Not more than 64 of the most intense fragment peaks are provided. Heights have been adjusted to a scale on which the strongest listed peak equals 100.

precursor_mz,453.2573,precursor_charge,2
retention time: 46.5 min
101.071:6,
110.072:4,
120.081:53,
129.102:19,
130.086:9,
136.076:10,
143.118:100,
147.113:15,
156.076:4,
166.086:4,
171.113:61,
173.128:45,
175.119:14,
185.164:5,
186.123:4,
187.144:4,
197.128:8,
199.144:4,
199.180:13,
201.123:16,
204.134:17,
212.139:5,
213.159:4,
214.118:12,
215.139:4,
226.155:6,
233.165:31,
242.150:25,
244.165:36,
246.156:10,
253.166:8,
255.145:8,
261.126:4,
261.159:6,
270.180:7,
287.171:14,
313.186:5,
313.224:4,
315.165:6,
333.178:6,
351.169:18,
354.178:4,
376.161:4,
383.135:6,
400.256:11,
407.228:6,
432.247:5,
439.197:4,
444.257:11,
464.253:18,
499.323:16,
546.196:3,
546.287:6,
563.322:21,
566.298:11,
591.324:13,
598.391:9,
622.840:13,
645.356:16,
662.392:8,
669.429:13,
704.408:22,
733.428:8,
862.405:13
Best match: FIVNVEGK, 0.99
Mods: none
Monoisotopic mass: 904.5018 Da
Mass error: -2.0 ppm
Cleavages seen: 6 of 7
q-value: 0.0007
Organism: Drosophila melanogaster
Neutral mass: 904.500 Da
Stretches of unproven order: F1-I2
Peak assignments:
| m/z | ion |
|---|---|
| 120.081 | immonium F |
| 129.102 | y1-18 |
| 130.086 | y1-17 |
| 147.113 | y1 |
| 186.123 | y2-18 |
| 204.134 | y2 |
| 233.165 | a2 |
| 261.159 | b2 |
| 313.186 | int(VNV) |
| 315.165 | y3-18 |
| 333.178 | y3 |
| 432.247 | y4 |
| 444.257 | parent-18^2 |
| 546.287 | y5 |
| 645.356 | y6 |

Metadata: The sample comes from Drosophila melanogaster. Proteolysis was carried out with trypsin. Note that the data were acquired on Q Exactive with HCD fragmentation.